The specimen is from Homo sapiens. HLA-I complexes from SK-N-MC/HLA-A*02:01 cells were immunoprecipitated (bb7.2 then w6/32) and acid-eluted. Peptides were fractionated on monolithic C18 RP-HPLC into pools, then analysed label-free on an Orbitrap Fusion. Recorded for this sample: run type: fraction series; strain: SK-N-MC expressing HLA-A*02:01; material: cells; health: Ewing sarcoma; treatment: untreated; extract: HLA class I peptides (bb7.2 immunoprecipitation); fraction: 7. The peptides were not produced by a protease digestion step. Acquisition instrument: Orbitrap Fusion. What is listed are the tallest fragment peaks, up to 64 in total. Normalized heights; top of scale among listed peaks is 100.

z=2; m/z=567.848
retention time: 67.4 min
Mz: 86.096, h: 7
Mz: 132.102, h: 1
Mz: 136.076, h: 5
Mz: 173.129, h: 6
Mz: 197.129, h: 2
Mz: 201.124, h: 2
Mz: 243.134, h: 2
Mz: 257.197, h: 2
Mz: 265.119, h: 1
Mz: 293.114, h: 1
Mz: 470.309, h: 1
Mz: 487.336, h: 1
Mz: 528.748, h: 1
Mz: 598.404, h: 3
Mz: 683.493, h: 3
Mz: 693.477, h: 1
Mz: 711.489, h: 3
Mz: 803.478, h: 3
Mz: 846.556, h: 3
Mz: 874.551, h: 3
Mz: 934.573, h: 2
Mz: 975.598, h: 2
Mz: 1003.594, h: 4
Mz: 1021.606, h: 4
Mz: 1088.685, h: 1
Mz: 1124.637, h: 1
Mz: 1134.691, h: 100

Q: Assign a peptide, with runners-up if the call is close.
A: SLLRKIYEI
Estimated probability: 98%

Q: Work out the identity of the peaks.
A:
86.096,imm. L/I
132.102,y1
136.076,imm. Y
173.129,a2
201.124,b2
243.134,y2-H2O
470.309,b4
598.404,b5
683.493,a6
693.477,b6-H2O
711.489,b6
803.478,y6-H2O
846.556,a7
874.551,b7
934.573,y7
975.598,a8
1003.594,b8
1134.691,precursor

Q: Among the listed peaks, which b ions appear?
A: b2, b4, b5, b6, b7 and b8.

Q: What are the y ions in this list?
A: y1 and y7.